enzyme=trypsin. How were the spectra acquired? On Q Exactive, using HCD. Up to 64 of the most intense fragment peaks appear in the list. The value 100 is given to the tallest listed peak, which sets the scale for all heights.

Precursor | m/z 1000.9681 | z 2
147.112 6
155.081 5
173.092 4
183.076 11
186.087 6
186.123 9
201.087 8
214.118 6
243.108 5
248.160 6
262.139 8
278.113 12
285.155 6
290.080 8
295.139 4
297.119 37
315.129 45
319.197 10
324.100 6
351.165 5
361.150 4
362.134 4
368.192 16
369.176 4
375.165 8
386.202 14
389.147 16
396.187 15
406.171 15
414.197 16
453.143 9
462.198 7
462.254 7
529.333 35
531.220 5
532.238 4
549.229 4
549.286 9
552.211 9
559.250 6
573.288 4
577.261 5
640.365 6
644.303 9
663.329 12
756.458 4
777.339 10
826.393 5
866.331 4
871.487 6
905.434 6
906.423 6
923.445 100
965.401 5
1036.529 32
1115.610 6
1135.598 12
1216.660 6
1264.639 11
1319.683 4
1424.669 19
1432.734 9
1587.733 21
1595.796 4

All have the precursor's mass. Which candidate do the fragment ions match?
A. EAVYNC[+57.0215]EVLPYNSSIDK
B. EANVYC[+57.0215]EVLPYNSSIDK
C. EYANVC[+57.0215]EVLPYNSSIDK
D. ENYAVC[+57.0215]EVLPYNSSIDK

Select B (EANVYC[+57.0215]EVLPYNSSIDK). The b and y ions that match come to 15 for A, 18 for B, 14 for C and 14 for D.

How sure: 99%
Identified fragments:
147.11  y1
173.09  a2
183.08  b2-H2O
186.09  int(AN)
186.12  int(NV-CO)
201.09  b2
214.12  int(NV)
262.14  y2
278.11  int(YN)
285.16  int(ANV)
290.08  int(C[+57.0215]E)
297.12  b3-H2O
315.13  b3
324.10  int(YC[+57.0215])
375.17  int(PYN)
386.20  a4
389.15  int(C[+57.0215]EV)
396.19  b4-H2O
414.20  b4
453.14  int(YC[+57.0215]E)
462.20  int(PYNS)
462.25  y4
549.23  int(PYNSS)
549.29  y5
552.21  int(VYC[+57.0215]E)
559.25  b5-H2O
577.26  b5
663.33  y6
826.39  y7
866.33  b7
905.43  y8-H2O
906.42  y8-NH3
923.45  y8
965.40  b8
1036.53  y9
1135.60  y10
1264.64  y11
1424.67  y12
1587.73  y13